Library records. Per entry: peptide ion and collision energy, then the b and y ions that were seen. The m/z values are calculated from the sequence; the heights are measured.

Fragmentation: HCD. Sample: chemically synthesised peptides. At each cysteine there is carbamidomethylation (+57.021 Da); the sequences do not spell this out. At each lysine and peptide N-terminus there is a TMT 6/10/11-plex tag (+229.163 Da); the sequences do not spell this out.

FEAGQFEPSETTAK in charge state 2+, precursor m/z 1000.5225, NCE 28
962.536/100 = y7
1038.509/90 = b7
506.281/37 = b2
376.276/28 = y1
1091.578/28 = y8
909.467/27 = b6
762.398/26 = b5
577.318/23 = b3
649.408/22 = y4
1238.647/22 = y9
377.239/21 = b1
1494.764/17 = y12
548.361/14 = y3
447.313/13 = y2
634.340/13 = b4
1351.637/11 = b10
1423.727/10 = y11
1452.684/7 = b11
1623.806/6 = y13

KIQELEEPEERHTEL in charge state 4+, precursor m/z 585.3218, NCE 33
600.374/100 = b6 2+
664.895/95 = b7 2+
479.310/64 = b4 2+
535.852/54 = b5 2+
505.749/31 = y8 2+
659.698/31 = b12 3+
614.012/26 = b11 3+
736.395/20 = b14 3+
414.789/18 = b3 2+
1010.490/14 = y8
132.102/10 = y1
693.381/9 = b13 3+
777.943/9 = b9 2+
784.395/9 = y6
350.760/8 = b2 2+
392.701/5 = y6 2+
913.437/5 = y7
294.218/4 = b1 2+
655.352/4 = y5
362.192/3 = y3
842.464/3 = b10 2+
261.145/2 = y2
499.251/2 = y4
920.514/2 = b11 2+
328.180/1 = y5 2+
713.421/1 = b8 2+
1139.533/1 = y9

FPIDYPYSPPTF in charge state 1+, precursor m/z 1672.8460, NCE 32
702.402/100 = b4
461.239/43 = y4
865.466/41 = b5
377.239/30 = b1
1212.614/26 = b8
1125.582/17 = b7
587.375/9 = b3
962.518/9 = b6
364.187/6 = y3
808.388/6 = y7
474.291/5 = b2
548.271/3 = y5
971.451/2 = y8
267.134/1 = y2
1296.615/1 = y11
1309.667/1 = b9

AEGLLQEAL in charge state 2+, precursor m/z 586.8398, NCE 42
600.355/100 = b4
487.271/36 = b3
713.440/36 = b5
132.102/12 = y1
841.498/11 = b6
430.250/9 = b2
203.139/7 = y2
301.207/5 = b1
970.541/2 = b7

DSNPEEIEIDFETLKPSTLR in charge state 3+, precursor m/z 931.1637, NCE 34
710.922/100 = y10 2+
546.272/74 = b3
573.336/67 = y5
901.410/57 = b6
1110.078/40 = b15 2+
572.866/34 = y8 2+
1123.609/31 = y17 2+
345.197/30 = b1
1371.648/30 = b10
1143.537/27 = b8
772.367/25 = b5
175.119/24 = y1
824.977/24 = y12 2+
1014.494/23 = b7
1309.186/17 = b19 2+
1224.147/13 = y19 2+
1273.768/13 = y9
1535.863/12 = y11
432.229/11 = b2
465.800/11 = y6 2+
768.435/11 = y11 2+
946.041/11 = y14 2+
1043.677/10 = y7
1144.725/10 = y8
522.342/9 = y7 2+
889.498/9 = y13 2+
1010.562/8 = y15 2+
1256.621/8 = b9
637.388/6 = y9 2+
1420.836/6 = y10
643.325/5 = b4
1180.631/5 = y18 2+
288.203/3 = y2